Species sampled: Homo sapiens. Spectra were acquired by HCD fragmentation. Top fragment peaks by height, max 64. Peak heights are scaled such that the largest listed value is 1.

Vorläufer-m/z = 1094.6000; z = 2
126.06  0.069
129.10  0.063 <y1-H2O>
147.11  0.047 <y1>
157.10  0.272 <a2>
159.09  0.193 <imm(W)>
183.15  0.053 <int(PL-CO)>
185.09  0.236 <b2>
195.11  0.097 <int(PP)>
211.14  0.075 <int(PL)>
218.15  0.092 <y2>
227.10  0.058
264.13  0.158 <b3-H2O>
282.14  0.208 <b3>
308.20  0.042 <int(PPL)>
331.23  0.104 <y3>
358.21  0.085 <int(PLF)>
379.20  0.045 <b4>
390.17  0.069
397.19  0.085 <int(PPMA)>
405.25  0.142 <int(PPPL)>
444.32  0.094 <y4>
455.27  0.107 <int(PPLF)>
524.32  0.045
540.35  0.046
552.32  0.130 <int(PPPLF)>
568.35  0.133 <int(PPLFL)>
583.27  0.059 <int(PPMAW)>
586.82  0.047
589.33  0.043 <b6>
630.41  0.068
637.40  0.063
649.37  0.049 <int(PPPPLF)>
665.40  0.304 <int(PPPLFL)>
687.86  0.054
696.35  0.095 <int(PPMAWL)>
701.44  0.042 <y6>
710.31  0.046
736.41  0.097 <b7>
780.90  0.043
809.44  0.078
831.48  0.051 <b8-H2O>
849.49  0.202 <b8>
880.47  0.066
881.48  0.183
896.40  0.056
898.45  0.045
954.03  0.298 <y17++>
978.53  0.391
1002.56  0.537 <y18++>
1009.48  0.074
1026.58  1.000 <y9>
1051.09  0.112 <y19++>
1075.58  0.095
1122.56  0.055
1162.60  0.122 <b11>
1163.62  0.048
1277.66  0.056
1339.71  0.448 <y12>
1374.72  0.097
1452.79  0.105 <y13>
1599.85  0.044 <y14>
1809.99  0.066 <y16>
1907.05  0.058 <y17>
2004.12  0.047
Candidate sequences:
1. SPPPPLFLPTDPPMAWLLAK (secure)
PTMs: none; Molecular formula: C107H162N22O25S; Error: +2.4 ppm; Matched intensity: 77%; Cleavages seen: 13 of 19; From protein: Polyunsaturated fatty acid lipoxygenase ALOX15 (ALOX15, P16050); Location: 325-344; Taxon: Homo sapiens; Observed mass: 2187.185 Da; Order not shown by the fragments: P5-L6, P9-D11, P12-M14, A15-W16